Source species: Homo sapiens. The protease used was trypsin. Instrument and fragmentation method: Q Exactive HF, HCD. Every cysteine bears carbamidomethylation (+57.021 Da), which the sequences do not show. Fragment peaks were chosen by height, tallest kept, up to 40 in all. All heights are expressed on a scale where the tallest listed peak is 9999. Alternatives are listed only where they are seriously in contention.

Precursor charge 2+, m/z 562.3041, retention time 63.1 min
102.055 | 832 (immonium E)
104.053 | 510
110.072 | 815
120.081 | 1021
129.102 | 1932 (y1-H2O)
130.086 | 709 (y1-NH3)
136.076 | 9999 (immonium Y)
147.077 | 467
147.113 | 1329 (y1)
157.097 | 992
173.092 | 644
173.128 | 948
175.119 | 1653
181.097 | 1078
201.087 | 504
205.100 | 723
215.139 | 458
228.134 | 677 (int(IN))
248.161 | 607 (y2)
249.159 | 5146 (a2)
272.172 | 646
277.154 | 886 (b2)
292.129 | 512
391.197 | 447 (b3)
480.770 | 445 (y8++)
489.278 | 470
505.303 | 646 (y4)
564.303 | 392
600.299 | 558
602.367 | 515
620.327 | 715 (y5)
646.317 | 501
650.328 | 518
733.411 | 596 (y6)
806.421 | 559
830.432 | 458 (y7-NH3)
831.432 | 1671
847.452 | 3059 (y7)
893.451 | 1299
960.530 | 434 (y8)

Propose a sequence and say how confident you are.
YINLDKETK
ID confidence: 99%

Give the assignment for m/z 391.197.
m/z 391.197 = b3; the first 3 residues (YIN), charge 1+.

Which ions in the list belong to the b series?
b2 and b3.

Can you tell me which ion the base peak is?
m/z 136.076 is immonium Y: the immonium ion of tyrosine.